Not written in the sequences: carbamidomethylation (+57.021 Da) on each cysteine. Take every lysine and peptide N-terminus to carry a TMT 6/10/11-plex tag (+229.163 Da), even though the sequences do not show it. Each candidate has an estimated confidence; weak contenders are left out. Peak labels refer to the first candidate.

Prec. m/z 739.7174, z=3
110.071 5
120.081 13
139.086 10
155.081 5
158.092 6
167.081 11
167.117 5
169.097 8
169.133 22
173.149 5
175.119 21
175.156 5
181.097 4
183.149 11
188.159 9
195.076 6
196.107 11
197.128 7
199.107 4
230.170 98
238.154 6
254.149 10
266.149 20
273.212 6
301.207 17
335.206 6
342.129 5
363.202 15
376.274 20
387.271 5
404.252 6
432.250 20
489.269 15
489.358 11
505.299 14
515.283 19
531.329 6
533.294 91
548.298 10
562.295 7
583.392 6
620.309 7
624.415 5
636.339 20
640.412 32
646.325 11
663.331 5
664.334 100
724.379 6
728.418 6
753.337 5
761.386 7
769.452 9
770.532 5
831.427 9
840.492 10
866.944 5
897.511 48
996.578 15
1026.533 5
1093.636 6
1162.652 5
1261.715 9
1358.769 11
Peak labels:
- int GP, 155.08
- y1-NH3, 158.09
- int PV-CO, 169.13
- y1, 175.12
- int PV, 197.13
- whole tag, 230.17
- int PVG, 254.15
- a1, 273.21
- b1, 301.21
- y3, 387.27
- a2, 404.25
- b2, 432.25
- a3, 505.30
- b3-H2O, 515.28
- b3, 533.29
- y5, 583.39
- a4, 636.34
- y6, 640.41
- b4-H2O, 646.33
- b4, 664.33
- y15-H3PO4²⁺, 728.42
- b5, 761.39
- y7, 769.45
- y8, 840.49
- y9, 897.51
- y10, 996.58
- b8-H3PO4, 1026.53
- y11, 1093.64
- y12-H3PO4, 1162.65
- y13-H3PO4, 1261.72
- y14-H3PO4, 1358.77
Best hit: AMTMPPVS[Phospho]PVGAEGPVVLR (0.99)
Modifications: phosphorylation on S8 | Calculated monoisotopic mass: 2216.1301 Da | Backbone bonds with an ion: 14 of 18 | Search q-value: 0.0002 | Organism: Homo sapiens | Stretches of unproven order: P6-S8, P15-V16, V17-L18

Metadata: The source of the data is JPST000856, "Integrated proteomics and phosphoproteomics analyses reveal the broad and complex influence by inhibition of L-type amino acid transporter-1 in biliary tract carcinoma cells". Taxon: Homo sapiens. Recorded for this sample: strain: HuCCT1; material: biliary tract cancer cells; extract: IMAC phosphopeptide enrichment. Cleavage enzyme: trypsin. Data were collected on Q Exactive.